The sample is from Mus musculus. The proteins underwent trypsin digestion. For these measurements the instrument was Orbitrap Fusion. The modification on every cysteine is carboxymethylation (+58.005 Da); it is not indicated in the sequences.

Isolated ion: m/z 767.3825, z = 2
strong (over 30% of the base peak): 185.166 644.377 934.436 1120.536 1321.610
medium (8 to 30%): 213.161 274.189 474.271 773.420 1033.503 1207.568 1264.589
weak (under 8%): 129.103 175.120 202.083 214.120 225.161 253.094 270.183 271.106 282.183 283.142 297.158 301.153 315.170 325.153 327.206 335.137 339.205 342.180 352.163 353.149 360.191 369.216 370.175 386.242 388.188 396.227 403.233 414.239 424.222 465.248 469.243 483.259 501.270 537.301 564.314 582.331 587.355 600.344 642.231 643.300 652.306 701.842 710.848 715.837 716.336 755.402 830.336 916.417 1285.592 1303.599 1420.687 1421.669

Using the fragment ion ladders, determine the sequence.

Converting the precursor at m/z 767.3825 (2+) to neutral mass gives 1532.750 Da.

y series read C-terminus first; origin at water plus a proton (19.018):
y1 175.120: +156.102 = R
y2 274.189: +99.069 = V
y3 403.233: +129.044 = E
y4 474.271: +71.038 = A
y5 587.355: +113.084 = L/I
y6 644.377: +57.022 = G
y7 773.420: +129.043 = E
y8 934.436: +161.016 = C(+58.01)
y9 1033.503: +99.067 = V
y10 1120.536: +87.033 = S
y11 1207.568: +87.032 = S
y12 1264.589: +57.021 = G
y13 1321.610: +57.021 = G
y14 1420.687: +99.077 = V
The last y ion falls 113.07 short of MH+, which corresponds to L/I

From the N-terminus, the b series, with one proton (1.007) as its origin:
b2 213.161: +212.154 = possibly L/I + V (order not shown)
b3 270.183: +57.022 = G
b4 327.206: +57.023 = G
b5 414.239: +87.033 = S
b6 501.270: +87.031 = S
b7 600.344: +99.074 = V

matched_peptide = LVGGSSVCEGIAEVR; calculated_mass = 1532.750 Da. The masses do not tell L from I, so that choice is not read from the ladders.

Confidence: 99%
Fragment ions:
| m/z | ion |
|---|---|
| 175.120 | y(1) |
| 274.189 | y(2) |
| 403.233 | y(3) |
| 474.271 | y(4) |
| 587.355 | y(5) |
| 644.377 | y(6) |
| 773.420 | y(7) |
| 934.436 | y(8) |
| 1033.503 | y(9) |
| 1120.536 | y(10) |
| 1207.568 | y(11) |
| 1264.589 | y(12) |
| 1321.610 | y(13) |
| 1420.687 | y(14) |
| 710.848 | y(14)(2+) |
| 213.161 | b(2) |
| 270.183 | b(3) |
| 327.206 | b(4) |
| 414.239 | b(5) |
| 501.270 | b(6) |
| 600.344 | b(7) |
| 755.402 | y(7)-H2O |
| 916.417 | y(8)-H2O |
| 1303.599 | y(13)-H2O |
| 652.306 | y(13)-H2O(2+) |
| 701.842 | y(14)-H2O(2+) |
| 396.227 | b(5)-H2O |
| 483.259 | b(6)-H2O |
| 582.331 | b(7)-H2O |
| 185.166 | a(2) |
| 386.242 | a(5) |
| 202.083 | internal-GGS |
| 214.120 | internal-VGG |
| 301.153 | internal-VGGS |